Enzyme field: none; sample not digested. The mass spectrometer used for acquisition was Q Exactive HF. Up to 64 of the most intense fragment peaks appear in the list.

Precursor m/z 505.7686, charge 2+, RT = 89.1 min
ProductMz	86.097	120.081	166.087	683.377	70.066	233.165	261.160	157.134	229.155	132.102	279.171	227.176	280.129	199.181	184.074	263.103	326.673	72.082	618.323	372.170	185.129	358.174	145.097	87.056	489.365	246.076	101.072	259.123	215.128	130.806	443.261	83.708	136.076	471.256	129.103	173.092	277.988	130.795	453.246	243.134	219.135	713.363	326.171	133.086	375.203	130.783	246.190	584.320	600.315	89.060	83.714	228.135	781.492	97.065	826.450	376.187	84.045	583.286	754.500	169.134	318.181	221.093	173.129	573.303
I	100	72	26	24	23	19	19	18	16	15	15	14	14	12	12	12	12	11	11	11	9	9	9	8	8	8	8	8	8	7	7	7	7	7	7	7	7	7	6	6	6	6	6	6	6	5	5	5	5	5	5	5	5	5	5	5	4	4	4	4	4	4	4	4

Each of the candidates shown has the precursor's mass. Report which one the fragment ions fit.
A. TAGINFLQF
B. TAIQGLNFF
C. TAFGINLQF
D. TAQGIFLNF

Final answer: D, TAQGIFLNF. The counts of b and y ions that match are 2 for A, 3 for B, 2 for C and 6 for D.

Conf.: 99%
Marked peaks:
84.045,imm Q-NH3
86.097,imm L/I
87.056,imm N
101.072,imm Q
120.081,imm F
145.097,a2
166.087,y1
173.092,b2
263.103,y2-NH3
280.129,y2
318.181,int(GIF)
358.174,b4
375.203,y3-H2O
376.187,y3-NH3
443.261,a5
453.246,b5-H2O
471.256,b5
600.315,b6-H2O
618.323,b6